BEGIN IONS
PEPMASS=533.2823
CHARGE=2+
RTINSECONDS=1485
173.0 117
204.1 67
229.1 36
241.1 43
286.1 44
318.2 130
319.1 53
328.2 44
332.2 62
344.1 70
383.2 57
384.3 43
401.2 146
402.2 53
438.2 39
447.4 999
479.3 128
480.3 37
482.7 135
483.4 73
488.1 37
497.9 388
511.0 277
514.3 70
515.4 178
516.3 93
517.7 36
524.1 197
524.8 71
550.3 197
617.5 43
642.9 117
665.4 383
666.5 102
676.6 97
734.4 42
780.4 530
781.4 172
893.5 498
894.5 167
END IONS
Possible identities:
* TALDDAFK[+57.0215]K [55%]
* TALDDAFKK[+57.0215] [20%]
* something else [25%]
Measured neutral mass: 1064.550 Da
Explained peaks, assuming the first:
* 173.0 = b2
* 286.1 = b3
* 332.2 = y2
* 383.2 = b4-H2O
* 401.2 = b4
* 402.2 = b4 isotope
* 438.2 = y7-H2O++
* 447.4 = y7++
* 479.3 = y3
* 480.3 = y3 isotope
* 482.7 = y8++
* 524.1 = parent-H2O++
* 550.3 = y4
* 665.4 = y5
* 666.5 = y5 isotope
* 734.4 = b7
* 780.4 = y6
* 781.4 = y6 isotope
* 893.5 = y7
* 894.5 = y7 isotope

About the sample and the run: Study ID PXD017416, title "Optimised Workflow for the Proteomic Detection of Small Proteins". Organism(s): Bacillus subtilis subsp. subtilis str. 168. Experimental condition: strain: 168 trp+; material: cells (intracellular proteins); extract: Lys-C digest; method: LTQ Orbitrap Elite, CID. Fragmentation = CID. Expect fragment mass errors of up to 0.5 m/z.